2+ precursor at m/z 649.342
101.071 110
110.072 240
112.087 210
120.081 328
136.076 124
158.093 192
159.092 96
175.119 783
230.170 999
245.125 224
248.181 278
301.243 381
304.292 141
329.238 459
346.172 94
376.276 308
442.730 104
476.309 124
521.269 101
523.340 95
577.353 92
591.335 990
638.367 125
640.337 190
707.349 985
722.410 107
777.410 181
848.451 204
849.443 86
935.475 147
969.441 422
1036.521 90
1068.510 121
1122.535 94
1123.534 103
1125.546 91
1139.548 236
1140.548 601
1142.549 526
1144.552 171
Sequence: [+229.1629]-VFDWASTSR - near certain
Intensity explained: 66%; Backbone bonds with an ion: 8 of 8; Protein: ATPase family AAA domain-containing protein 3A (Atad3a, Q3KRE0); Residues: 394-402; Measured neutral mass: 1296.669 Da; Order taken from the database: none
Assigned peaks: 230.17 [cleaved tag] | 591.34 [b3] | 707.35 [y6] | 175.12 [y1] | 329.24 [b1] | 969.44 [y8] | 301.24 [a1] | 120.08 [immonium F] | 245.13 [y2-NH3] | 112.09 [immonium R-NH3] | 848.45 [b5] | 158.09 [y1-NH3] | 640.34 [prec-H2O++] | 777.41 [b4] | 935.48 [b6] | 476.31 [b2] | 521.27 [y5] | 159.09 [immonium W] | 346.17 [y3-NH3] | 1036.52 [b7]

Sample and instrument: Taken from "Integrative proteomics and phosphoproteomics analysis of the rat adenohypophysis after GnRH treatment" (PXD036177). Species sampled: Rattus norvegicus. The sample: material: adenohypophysis; multiplexed conditions: negative control and GnRH (gonadorelin) treated. Proteolysis: trypsin. Which instrument and fragmentation? Q Exactive HF and HCD.